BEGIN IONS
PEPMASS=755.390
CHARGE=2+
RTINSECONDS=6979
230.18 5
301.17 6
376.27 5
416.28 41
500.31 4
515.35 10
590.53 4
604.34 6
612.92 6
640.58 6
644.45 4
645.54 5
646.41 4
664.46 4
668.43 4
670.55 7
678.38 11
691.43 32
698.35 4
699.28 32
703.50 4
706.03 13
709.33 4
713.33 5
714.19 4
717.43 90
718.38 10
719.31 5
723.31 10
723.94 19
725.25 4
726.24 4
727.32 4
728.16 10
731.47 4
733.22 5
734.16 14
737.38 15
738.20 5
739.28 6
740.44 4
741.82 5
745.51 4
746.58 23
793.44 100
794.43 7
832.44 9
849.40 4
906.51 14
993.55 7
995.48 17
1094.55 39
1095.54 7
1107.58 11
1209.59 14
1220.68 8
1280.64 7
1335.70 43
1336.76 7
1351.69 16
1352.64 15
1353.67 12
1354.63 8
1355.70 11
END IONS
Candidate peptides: {"(tmt)-ADVYDISNIDR": 0.99}
Molecular formula: C62[13C]4H105N16[15N]O23; Bonds covered: 10 of 10; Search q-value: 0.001; Neutral mass: 1508.765 Da; Residues whose order the peaks leave open: none
Fragment assignments:
301.17,b1
416.28,b2
500.31,y4-17
515.35,b3
604.34,y5
678.38,b4
717.43,y6
718.38,y6+i
746.58,prec-18(2+)
793.44,b5
794.43,b5+i
832.44,y7
906.51,b6
993.55,b7
995.48,y8
1094.55,y9
1095.54,y9+i
1107.58,b8
1209.59,y10
1220.68,b9
1335.70,b10
1336.76,b10+i

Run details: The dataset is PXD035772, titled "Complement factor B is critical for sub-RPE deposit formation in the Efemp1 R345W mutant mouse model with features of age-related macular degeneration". Taxon: Mus musculus. Proteins were proteolysed with trypsin. The instrument in this experiment was Orbitrap Fusion Lumos; ions were fragmented by CID. Low-resolution MS/MS; allow 0.5 m/z on fragment masses.